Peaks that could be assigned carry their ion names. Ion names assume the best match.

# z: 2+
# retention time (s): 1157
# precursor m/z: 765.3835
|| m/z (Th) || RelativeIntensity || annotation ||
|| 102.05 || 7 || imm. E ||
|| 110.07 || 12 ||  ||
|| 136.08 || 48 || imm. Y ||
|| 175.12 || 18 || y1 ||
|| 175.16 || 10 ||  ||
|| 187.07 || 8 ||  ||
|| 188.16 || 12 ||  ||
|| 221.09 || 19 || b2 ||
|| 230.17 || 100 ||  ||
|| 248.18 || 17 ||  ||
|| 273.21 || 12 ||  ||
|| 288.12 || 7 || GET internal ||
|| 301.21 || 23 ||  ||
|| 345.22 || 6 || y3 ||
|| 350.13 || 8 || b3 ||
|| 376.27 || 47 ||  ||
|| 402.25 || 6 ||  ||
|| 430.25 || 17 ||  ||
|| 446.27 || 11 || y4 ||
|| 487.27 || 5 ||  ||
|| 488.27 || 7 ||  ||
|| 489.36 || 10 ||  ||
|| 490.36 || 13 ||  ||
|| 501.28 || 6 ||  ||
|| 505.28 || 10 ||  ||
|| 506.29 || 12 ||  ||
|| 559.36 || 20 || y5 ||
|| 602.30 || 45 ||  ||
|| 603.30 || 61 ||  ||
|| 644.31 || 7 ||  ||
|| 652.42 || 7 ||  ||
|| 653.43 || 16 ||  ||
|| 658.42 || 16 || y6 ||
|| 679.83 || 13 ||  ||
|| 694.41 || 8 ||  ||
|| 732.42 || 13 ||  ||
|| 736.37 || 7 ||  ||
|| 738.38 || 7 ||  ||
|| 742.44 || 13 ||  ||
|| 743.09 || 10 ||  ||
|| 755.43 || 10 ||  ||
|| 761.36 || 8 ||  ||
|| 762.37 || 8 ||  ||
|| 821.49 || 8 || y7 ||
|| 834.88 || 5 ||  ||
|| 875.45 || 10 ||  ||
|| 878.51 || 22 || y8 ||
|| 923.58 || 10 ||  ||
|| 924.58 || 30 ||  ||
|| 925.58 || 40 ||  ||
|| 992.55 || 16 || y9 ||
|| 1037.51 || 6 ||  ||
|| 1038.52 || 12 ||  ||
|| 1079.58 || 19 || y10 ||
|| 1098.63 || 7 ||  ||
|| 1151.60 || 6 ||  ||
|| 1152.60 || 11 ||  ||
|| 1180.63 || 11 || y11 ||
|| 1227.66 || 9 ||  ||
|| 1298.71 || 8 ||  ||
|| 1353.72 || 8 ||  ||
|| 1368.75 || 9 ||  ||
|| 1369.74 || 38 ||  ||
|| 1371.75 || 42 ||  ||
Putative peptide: YGETSNGYVLTGLR (very high, 99%)
PTMs: none | Theoretical neutral mass: 1528.7522 Da | Precursor mass error: +0.2 ppm | Matched intensity: 23% | Backbone bonds with an ion: 11 of 13 | Neutral mass: 1528.752 Da | Order taken from the database: Y1-G2, G12-L13

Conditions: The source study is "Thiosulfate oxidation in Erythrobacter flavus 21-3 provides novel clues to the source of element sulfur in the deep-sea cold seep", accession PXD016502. Sampled organism(s): Qipengyuania flava. Sample conditions: strain: 21-3; genome: CP032228; material: cells; genotype: wild type; medium: 2216E marine broth in artificial seawater. Peptides were generated by digestion with trypsin. The instrument in this experiment was Q Exactive Plus; ions were fragmented by HCD.